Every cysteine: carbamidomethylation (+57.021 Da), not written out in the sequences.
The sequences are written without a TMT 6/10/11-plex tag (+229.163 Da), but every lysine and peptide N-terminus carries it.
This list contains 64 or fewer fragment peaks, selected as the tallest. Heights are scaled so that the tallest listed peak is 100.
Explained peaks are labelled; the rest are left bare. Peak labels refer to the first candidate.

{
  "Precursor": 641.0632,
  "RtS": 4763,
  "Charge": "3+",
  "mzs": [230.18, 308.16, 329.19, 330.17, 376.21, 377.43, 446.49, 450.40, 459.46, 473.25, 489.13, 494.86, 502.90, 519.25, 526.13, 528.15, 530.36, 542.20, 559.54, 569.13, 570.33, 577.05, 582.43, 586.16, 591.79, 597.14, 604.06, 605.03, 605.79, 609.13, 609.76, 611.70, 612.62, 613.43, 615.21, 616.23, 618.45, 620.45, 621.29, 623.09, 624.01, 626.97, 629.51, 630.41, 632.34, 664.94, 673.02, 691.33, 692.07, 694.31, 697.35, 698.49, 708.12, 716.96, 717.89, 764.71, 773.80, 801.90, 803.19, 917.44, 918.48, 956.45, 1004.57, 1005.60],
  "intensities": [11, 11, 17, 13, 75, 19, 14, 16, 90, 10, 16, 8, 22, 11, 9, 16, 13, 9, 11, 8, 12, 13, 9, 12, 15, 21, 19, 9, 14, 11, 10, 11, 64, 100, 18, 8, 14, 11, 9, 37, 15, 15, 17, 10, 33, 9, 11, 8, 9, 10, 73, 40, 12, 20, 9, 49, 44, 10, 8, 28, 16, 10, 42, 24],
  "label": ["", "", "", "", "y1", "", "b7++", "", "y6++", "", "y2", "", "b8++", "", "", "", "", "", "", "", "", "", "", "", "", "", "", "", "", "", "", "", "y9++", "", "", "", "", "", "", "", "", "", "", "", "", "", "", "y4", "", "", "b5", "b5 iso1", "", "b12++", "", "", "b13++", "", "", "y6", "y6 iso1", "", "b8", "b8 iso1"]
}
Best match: AILGLPPLPEDSIK, fairly confident
Mods: only the fixed ones
Formula: C84[13C]8H155N17[15N]2O24
Theoretical neutral mass: 1920.1701 Da
Precursor mass error: -1.2 ppm
Cleavages seen: 6 of 13
Neutral mass: 1920.168 Da
Residues whose order the peaks leave open: A1-L5, P9-E10, D11-S12

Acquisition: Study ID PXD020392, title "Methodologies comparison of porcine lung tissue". The sample was obtained from Sus scrofa domesticus. Conditions of this sample: material: lung tissue; tmt mix: control and hydrogen sulfide inhalation lung samples; fraction: fraction 4. The digestion used trypsin. Acquisition: CID on Orbitrap Fusion Lumos. Low-resolution MS/MS; allow 0.5 m/z on fragment masses.